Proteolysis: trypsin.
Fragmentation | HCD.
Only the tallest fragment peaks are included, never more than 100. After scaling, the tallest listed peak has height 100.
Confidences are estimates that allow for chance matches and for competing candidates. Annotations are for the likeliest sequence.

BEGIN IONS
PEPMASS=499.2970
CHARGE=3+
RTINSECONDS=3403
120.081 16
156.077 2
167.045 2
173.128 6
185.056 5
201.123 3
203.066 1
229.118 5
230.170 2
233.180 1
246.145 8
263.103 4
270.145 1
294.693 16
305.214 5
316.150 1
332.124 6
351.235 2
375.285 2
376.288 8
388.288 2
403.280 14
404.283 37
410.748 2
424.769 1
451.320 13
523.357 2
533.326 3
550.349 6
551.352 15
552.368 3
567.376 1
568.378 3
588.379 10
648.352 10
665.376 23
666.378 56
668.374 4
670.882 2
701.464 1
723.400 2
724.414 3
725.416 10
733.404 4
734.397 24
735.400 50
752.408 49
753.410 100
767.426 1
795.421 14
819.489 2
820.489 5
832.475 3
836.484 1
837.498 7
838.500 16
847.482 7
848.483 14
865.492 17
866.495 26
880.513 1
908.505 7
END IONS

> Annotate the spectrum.
120.081 immonium F; 294.693 y2^2; 305.214 intact tag; 351.235 y3^2; 376.288 a1; 404.283 b1; 424.769 y4^2; 451.320 y1; 533.326 b2; 588.379 y2; 648.352 b3; 701.464 y3; 767.426 a4; 795.421 b4; 880.513 a5; 908.505 b5

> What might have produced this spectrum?
- (+304.21)-VEN(+0.98)FIHK(+304.21) | 99%

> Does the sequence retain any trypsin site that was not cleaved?
Zero.

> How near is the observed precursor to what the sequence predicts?
m/z (calc) = 499.2970; error = 0.0 ppm.

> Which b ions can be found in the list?
b1, b2, b3, b4 and b5.

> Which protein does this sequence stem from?
Phosphatidylinositol transfer protein alpha isoform (Pitpna, P53810), residues 210 to 216.